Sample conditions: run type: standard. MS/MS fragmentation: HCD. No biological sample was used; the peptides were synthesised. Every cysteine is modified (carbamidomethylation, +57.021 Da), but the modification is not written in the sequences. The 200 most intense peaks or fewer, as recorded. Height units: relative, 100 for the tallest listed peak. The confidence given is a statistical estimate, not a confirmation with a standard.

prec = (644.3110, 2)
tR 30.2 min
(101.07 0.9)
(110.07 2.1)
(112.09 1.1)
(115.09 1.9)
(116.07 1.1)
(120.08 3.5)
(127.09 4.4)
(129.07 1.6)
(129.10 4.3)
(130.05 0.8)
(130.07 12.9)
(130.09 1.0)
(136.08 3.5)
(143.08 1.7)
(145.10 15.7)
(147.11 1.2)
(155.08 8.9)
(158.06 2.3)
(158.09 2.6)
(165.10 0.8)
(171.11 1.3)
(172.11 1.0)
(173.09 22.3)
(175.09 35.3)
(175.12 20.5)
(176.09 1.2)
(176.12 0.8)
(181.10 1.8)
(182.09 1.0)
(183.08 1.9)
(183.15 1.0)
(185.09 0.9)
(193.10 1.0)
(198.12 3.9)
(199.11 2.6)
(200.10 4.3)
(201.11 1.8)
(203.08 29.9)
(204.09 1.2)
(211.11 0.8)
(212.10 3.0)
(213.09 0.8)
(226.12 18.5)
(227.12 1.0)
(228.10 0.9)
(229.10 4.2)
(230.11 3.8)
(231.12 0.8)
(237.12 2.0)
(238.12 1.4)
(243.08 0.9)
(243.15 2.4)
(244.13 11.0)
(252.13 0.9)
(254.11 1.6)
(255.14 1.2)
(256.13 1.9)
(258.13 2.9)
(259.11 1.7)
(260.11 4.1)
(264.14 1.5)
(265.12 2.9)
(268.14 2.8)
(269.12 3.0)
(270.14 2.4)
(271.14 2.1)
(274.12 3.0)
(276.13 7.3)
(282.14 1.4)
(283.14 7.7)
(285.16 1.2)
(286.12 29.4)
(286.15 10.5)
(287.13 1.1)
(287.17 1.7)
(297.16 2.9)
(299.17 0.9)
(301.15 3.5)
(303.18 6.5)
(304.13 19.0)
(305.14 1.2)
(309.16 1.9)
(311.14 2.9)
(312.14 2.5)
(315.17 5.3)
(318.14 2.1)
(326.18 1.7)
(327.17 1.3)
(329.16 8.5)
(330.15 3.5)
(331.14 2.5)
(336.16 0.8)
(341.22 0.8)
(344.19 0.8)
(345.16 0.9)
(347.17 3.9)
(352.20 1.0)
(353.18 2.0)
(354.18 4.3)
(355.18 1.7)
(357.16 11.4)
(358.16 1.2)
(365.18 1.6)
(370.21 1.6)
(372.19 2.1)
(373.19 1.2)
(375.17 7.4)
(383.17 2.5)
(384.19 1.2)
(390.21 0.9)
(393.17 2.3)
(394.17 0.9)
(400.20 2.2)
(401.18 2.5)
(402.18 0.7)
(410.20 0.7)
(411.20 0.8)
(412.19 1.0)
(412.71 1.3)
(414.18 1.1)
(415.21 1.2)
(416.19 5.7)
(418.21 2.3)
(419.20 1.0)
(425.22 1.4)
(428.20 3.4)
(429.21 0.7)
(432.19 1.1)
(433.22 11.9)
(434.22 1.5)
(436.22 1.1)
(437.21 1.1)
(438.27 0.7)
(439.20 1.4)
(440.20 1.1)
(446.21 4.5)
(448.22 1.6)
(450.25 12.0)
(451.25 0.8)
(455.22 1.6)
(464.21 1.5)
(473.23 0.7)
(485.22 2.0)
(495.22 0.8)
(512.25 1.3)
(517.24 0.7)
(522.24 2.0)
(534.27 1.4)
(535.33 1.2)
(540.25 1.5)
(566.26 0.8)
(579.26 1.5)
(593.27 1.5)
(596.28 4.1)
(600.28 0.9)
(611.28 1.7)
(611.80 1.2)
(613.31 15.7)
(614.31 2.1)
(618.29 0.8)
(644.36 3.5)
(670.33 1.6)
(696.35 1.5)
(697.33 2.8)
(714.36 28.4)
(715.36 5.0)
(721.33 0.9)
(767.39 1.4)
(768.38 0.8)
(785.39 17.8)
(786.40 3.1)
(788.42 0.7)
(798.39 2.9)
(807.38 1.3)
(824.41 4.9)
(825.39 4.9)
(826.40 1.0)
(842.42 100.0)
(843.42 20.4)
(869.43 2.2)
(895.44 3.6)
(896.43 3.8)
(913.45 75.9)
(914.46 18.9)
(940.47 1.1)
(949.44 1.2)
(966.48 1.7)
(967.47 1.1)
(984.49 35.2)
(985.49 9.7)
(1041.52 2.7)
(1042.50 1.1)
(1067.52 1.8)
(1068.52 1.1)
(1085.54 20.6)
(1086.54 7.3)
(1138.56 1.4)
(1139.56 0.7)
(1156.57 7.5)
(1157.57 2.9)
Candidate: MATAAGATYFQR
Est. probability: 99%
Close rivals: nothing close
Precursor error: -0.2 ppm | Intensity explained: 79% | Stretches of unproven order: none
Matched peaks: y7 = 842.42, y8 = 913.45, a2 = 175.09, y9 = 984.49, b2 = 203.08, b3-H2O = 286.12, y5 = 714.36, AT internal = 173.09, y10 = 1085.54, y1 = 175.12, y7 M+1 = 843.42, b3 = 304.13, y8 M+1 = 914.46, ATA-H2O internal = 226.12, y6 = 785.39, AT-CO internal = 145.10, y4 = 613.31, y3 = 450.25, y3-NH3 = 433.22, b4-H2O = 357.16, ATA internal = 244.13, y2-NH3 = 286.15, y9 M+1 = 985.49, AT-H2O internal = 155.08, y11 = 1156.57, b4 = 375.17, a3 = 276.13, y10 M+1 = 1086.54, y2 = 303.18, ATAA internal = 315.17, y5 M+1 = 715.36, y7-H2O = 824.41, y7-NH3 = 825.39, b5 = 446.21, AAG internal = 200.10, y4-NH3 = 596.28, a4 = 347.17, GAT internal = 230.11, y8-NH3 = 896.43, y8-H2O = 895.44, imm F = 120.08, imm Y = 136.08, TAAG internal = 301.15, b5-H2O = 428.20, y6 M+1 = 786.40, GAT-H2O internal = 212.10, TY internal = 265.12, y11 M+1 = 1157.57, YF internal = 311.14, y5-NH3 = 697.33, y1-NH3 = 158.09, a5 = 418.21, GATY internal = 393.17, AAGA internal = 271.14, ATY-H2O internal = 318.14, y4 M+1 = 614.31, b6-H2O = 485.22, TY-CO internal = 237.12, AA-CO internal = 115.09, y10-H2O = 1067.52, AA internal = 143.08, y9-H2O = 966.48, AG internal = 129.07, y8-H2O^2 = 448.22, TYFQ internal = 540.25, y5-H2O = 696.35, y3-NH3 M+1 = 434.22, YFQ internal = 439.20, y10-H2O^2 = 534.27, y11-H2O = 1138.56, y6-H2O = 767.39, y7-H2O^2 = 412.71, y2-H2O = 285.16, b2 M+1 = 204.09, b3 M+1 = 305.14, y6-H2O^2 = 384.19, b4-H2O M+1 = 358.16, a2 M+1 = 176.09, imm R-NH3 = 112.09, b3-H2O M+1 = 287.13, y9-NH3 = 967.47, y10-H2O M+1 = 1068.52, TYF internal = 412.19, y7-NH3 M+1 = 826.40, ATA-H2O internal M+1 = 227.12, TYF-H2O internal = 394.17, imm Q = 101.07, y1 M+1 = 176.12, GAT internal M+1 = 231.12, y3 M+1 = 451.25, ATY internal = 336.16, y11-H2O M+1 = 1139.56